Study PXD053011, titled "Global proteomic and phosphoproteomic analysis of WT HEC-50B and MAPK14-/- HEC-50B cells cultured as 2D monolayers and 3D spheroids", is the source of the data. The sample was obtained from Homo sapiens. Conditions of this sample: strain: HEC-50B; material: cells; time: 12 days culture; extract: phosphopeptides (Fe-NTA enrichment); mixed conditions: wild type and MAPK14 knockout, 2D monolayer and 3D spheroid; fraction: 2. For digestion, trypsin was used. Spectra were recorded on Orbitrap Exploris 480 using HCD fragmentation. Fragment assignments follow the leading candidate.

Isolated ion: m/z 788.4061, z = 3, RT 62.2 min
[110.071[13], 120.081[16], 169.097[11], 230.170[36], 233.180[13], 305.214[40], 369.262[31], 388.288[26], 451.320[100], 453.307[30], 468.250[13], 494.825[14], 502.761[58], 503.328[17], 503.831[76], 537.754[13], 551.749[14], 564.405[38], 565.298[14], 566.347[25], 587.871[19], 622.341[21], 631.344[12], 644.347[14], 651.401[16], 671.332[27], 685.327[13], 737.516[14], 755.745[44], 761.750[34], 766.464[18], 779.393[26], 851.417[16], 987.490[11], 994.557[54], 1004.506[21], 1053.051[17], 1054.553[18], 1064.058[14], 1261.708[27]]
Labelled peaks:
y(1)	451.320
y(2)	564.405
y(4)	766.464
y(6)	994.557
y(9)	1261.708
b(2)	565.298
b(4)	779.393
b(5)++	468.250
b(6)++	551.749
b(9)++	685.327
b(6)-H3PO4++	502.761
b(13)-H3PO4++	851.417
parent-H3PO4+++	755.745
cleaved tag	305.214
Peptide: [+304.2071]-MEVDRS[+79.9663]PGLPMSDLK[+304.2071] (99%)
Modifications: a TMTpro tag on the N-terminus, phosphorylation on S6 and a TMTpro tag on K15 | Molecular formula: C86[13C]14H170N21[15N]4O33PS2 | Error: +1.8 ppm | Species: Homo sapiens | Measured neutral mass: 2362.196 Da | Order not fixed by the main ion series: M1-E2, V3-D4, P7-L9, P10-M11, S12-D13